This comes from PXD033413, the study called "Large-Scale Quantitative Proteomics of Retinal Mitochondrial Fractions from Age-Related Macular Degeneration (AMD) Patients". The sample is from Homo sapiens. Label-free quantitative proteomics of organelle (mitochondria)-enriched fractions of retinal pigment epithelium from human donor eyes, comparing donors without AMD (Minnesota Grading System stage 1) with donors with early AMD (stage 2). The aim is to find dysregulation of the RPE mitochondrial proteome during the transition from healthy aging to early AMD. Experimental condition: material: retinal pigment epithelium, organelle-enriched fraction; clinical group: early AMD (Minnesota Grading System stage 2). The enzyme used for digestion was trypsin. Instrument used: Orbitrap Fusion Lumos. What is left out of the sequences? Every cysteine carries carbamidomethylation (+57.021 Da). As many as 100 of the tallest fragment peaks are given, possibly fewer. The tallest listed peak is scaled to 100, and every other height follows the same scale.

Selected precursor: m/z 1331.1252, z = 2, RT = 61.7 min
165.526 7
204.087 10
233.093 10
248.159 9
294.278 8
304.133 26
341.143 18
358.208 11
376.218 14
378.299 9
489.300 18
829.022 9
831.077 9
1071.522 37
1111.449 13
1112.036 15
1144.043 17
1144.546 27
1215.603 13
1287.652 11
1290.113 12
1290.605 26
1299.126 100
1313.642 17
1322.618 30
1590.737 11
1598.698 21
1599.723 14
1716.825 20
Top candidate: TMAAPQDSLRPGEEDEGM[+15.9949]QLLQTK (confidence 0.90)
Bond coverage: 8 of 23; Organism: Homo sapiens; Neutral mass: 2660.236 Da; Residues the ladder does not order: T1-M2, P5-R10, P11-D15, E16-L20, T23-K24
Annotation: 1299.126 [precursor-CH4SO(2+)] | 1071.522 [b(10)] | 1322.618 [precursor-NH3(2+)] | 1144.546 [y(20)(2+) 13C] | 1290.605 [y(11)-NH3] | 304.133 [b(3)] | 1598.698 [b(15)] | 489.300 [y(4)] | 341.143 [int. PQD] | 1144.043 [y(20)(2+)] | 1112.036 [y(20)-CH4SO(2+)] | 376.218 [y(3)] | 1590.737 [y(14)] | 358.208 [y(3)-H2O] | 233.093 [b(2)] | 248.159 [y(2)]